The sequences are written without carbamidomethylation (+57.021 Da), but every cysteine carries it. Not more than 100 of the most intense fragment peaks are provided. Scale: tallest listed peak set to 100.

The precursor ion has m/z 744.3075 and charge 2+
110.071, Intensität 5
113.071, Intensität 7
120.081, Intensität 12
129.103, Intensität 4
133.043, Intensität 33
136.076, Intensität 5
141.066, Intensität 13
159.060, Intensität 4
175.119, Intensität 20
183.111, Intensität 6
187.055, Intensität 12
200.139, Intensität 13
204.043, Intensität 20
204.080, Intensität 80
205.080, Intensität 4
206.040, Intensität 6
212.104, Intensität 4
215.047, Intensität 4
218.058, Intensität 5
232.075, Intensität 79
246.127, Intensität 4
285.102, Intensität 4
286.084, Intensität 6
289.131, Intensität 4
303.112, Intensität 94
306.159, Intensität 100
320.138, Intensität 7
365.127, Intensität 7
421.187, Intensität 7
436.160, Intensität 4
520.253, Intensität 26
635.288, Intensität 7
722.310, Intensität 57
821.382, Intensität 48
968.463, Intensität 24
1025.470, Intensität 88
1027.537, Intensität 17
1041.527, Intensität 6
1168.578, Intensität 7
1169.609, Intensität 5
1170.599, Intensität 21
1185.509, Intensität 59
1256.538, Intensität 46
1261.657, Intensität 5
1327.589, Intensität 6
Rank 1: CAACGFVSDVDMR
P(correct): 99%
Modified residues: only the fixed ones
Monoisotopic mass: 1486.6003 Da
Precursor error: +0.1 ppm
Matched intensity: 79%
Bonds covered: 11 of 12
Residues whose order the peaks leave open: G5-F6
Fragment annotation: 120.081 (imm(F)) | 133.043 (a1) | 175.119 (y1) | 204.080 (a2) | 218.058 (int CG) | 232.075 (b2) | 285.102 (b3-H2O) | 289.131 (y2-NH3) | 303.112 (b3) | 306.159 (y2) | 365.127 (int CGF) | 421.187 (y3) | 520.253 (y4) | 635.288 (y5) | 722.310 (y6) | 821.382 (y7) | 1025.470 (y9) | 1185.509 (y10) | 1256.538 (y11) | 1327.589 (y12)

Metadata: The protease used was trypsin. The instrument in this experiment was Q Exactive.